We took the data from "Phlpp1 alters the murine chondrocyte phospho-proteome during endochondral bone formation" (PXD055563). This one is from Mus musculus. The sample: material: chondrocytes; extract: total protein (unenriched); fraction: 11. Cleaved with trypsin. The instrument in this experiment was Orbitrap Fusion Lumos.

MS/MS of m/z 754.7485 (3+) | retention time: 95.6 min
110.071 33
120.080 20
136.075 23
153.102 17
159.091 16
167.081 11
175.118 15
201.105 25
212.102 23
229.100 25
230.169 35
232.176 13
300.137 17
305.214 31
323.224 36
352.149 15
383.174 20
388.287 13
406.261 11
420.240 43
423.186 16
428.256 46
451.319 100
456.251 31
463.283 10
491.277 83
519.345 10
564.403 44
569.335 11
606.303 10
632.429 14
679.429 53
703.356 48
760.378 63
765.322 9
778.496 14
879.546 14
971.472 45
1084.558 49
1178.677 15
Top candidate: [TMTpro]-DAPN[Deamidated]GPNLPMATVDIK[TMTpro]
Estimated confidence: 0.98
Could also be: none close
Modifications: a TMTpro tag on the N-terminus, deamidation on N4 and a TMTpro tag on K16
Theoretical neutral mass: 2261.2223 Da
Matched intensity: 62%
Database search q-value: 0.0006
Source protein: Actin nucleation-promoting factor WASL (Wasl, Q91YD9)
Taxon: Mus musculus
Observed mass: 2261.224 Da
Annotation:
110.071 33 ?
120.080 20 ?
136.075 23 ?
153.102 17 ?
159.091 16 ?
167.081 11 ?
175.118 15 ?
201.105 25 internal-PM-CO
212.102 23 internal-PN
229.100 25 internal-PM
230.169 35 ?
232.176 13 ?
300.137 17 internal-PMA
305.214 31 whole tag
323.224 36 ?
352.149 15 ?
383.174 20 ?
388.287 13 ?
406.261 11 ?
420.240 43 b1
423.186 16 ?
428.256 46 ?
451.319 100 y1
456.251 31 ?
463.283 10 a2
491.277 83 b2
519.345 10 ?
564.403 44 y2
569.335 11 ?
606.303 10 ?
632.429 14 ?
679.429 53 y3
703.356 48 b4
760.378 63 b5
765.322 9 ?
778.496 14 y4
879.546 14 y5
971.472 45 b7
1084.558 49 b8
1178.677 15 y8